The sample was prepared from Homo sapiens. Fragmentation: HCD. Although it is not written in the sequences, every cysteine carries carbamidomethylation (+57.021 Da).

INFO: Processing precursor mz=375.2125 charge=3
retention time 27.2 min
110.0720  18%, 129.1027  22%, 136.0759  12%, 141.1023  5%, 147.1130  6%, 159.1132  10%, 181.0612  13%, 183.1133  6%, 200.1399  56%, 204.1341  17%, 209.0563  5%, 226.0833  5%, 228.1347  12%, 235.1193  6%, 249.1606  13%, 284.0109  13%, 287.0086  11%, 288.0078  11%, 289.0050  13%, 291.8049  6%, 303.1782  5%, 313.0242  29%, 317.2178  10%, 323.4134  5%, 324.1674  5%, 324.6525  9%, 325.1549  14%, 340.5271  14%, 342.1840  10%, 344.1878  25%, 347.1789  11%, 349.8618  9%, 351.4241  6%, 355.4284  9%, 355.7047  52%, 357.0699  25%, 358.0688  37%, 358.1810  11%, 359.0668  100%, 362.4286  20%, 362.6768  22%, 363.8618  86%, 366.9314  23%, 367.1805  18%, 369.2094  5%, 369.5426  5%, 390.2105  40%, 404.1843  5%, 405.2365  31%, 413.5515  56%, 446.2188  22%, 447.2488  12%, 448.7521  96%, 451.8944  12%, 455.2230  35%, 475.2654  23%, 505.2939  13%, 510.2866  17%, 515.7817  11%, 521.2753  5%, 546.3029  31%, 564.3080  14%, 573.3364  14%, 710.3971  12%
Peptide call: NLSVHQQLGK 99%
Mods: none
Calculated monoisotopic mass: 1122.6146 Da
Organism: Homo sapiens
Observed mass: 1122.616 Da
Residues the ladder does not order: none
Annotation: 448.7521 is y_8 2+ | 200.1399 is a_2 | 355.7047 is y_6 2+ | 405.2365 is y_7 2+ | 129.1027 is y_1-H2O | 110.0720 is H immonium | 204.1341 is y_2 | 573.3364 is y_5 | 505.2939 is y_9 2+ | 710.3971 is y_6 | 228.1347 is b_2 | 159.1132 is y_3 2+ | 317.2178 is y_3 | 147.1130 is y_1 | 369.5426 is parent-H2O 3+ 13C | 369.2094 is parent-H2O 3+ | 324.1674 is int SVH